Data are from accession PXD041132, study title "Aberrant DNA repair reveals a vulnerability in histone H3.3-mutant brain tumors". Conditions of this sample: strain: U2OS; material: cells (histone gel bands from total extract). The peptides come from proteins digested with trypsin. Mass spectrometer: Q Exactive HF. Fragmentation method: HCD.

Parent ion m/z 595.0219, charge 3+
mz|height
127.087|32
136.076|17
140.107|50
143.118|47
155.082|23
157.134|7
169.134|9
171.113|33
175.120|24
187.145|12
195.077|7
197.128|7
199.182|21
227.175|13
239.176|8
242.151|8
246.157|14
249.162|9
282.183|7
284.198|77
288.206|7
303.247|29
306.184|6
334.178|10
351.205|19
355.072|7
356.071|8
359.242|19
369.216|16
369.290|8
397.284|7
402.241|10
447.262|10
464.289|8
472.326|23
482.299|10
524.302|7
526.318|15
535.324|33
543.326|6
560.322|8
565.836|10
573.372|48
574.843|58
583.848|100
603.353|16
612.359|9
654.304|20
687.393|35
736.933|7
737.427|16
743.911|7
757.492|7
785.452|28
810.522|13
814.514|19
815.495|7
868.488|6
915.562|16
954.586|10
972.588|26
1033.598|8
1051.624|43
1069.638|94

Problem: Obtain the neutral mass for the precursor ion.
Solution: Taking the proton mass 1.00728 off the m/z and then multiplying by 3 gives 1782.044 Da.

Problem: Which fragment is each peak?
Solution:
127.09 → int(GP-CO)
136.08 → immonium Y
143.12 → a2
155.08 → int(GP)
171.11 → b2
175.12 → y1
199.18 → int(IL-CO)
227.18 → int(IL)
242.15 → int(GK[Propionyl])
246.16 → y2
284.20 → b3
334.18 → int(LYG)
359.24 → y3
397.28 → b4
447.26 → int(LLYG)
472.33 → y4
526.32 → y10-H2O++
535.32 → y10++
573.37 → y5
574.84 → y11-H2O++
583.85 → y11++
603.35 → y12-H2O++
612.36 → y12++
757.49 → y6
814.51 → y7
868.49 → b9
915.56 → y8
954.59 → y9-H2O
972.59 → y9
1051.62 → y10-H2O
1069.64 → y10

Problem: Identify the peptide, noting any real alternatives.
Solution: GILLYGPPGTGK[Propionyl]TLIAR - 0.90

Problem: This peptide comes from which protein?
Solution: Transitional endoplasmic reticulum ATPase (VCP, P55072), residues 240 to 256.

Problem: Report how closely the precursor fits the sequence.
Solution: The deviation from the calculated m/z of 595.0207 is +2.0 ppm.

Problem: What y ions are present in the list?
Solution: y1, y2, y3, y4, y5, y6, y7, y8, y9, y10, y11 and y12.

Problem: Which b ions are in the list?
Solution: b2, b3, b4 and b9.